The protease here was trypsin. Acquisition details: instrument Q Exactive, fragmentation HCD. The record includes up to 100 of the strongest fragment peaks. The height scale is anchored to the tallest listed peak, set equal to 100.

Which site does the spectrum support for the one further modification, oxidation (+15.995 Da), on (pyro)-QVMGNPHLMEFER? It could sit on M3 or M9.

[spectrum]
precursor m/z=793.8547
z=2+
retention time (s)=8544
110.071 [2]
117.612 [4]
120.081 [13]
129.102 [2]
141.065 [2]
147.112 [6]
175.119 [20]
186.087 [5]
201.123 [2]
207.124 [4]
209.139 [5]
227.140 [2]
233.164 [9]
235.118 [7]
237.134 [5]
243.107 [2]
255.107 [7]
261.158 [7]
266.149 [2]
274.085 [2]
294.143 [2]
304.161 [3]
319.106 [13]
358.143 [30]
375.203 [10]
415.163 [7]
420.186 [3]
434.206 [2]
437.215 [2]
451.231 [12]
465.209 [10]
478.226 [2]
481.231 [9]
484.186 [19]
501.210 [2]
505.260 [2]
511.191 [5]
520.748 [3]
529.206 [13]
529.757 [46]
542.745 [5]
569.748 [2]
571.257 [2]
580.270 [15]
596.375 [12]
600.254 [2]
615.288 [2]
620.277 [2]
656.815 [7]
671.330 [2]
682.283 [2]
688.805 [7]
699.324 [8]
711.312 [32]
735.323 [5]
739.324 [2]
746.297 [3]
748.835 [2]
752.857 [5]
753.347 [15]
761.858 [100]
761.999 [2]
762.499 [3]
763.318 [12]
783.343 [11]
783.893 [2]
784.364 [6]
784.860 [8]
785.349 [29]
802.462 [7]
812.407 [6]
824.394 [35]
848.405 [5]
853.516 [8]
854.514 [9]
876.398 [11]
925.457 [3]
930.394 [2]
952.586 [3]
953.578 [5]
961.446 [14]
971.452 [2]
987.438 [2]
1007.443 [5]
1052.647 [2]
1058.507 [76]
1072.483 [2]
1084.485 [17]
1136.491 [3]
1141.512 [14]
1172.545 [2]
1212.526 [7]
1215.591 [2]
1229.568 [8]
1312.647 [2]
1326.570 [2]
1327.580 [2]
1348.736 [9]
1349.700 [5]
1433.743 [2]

With the modification on M3 there is a fit to y(8)^2+ at 529.757, y(6) at 824.394 and y(8) at 1058.507; with it on M9 there is not. The site is M3, and the peptide is written (pyro)-QVM(ox)GNPHLMEFER.

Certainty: very strong, 99%
Marked peaks: 110.071 -> imm. H; 120.081 -> imm. F; 175.119 -> y(1); 207.124 -> internal PH-CO; 235.118 -> internal PH; 294.143 -> b(3)-CH4SO; 304.161 -> y(2); 319.106 -> internal M(ox)GN; 358.143 -> b(3); 415.163 -> b(4); 434.206 -> y(3)-NH3; 451.231 -> y(3); 465.209 -> b(5)-CH4SO; 481.231 -> y(7)^2+; 501.210 -> a(5); 511.191 -> b(5)-H2O; 520.748 -> y(8)-H2O^2+; 529.206 -> b(5); 529.757 -> y(8)^2+; 580.270 -> y(4); 615.288 -> y(10)^2+; 688.805 -> y(11)^2+; 699.324 -> b(7)-CH4SO; 711.312 -> y(5); 735.323 -> a(7); 746.297 -> b(7)-NH3; 761.858 -> p-CH4SO^2+; 763.318 -> b(7); 784.860 -> p-H2O^2+; 785.349 -> p-NH3^2+; 812.407 -> b(8)-CH4SO; 824.394 -> y(6); 848.405 -> a(8); 876.398 -> b(8); 961.446 -> y(7); 1007.443 -> b(9); 1058.507 -> y(8); 1072.483 -> b(10)-CH4SO; 1136.491 -> b(10); 1172.545 -> y(9); 1229.568 -> y(10)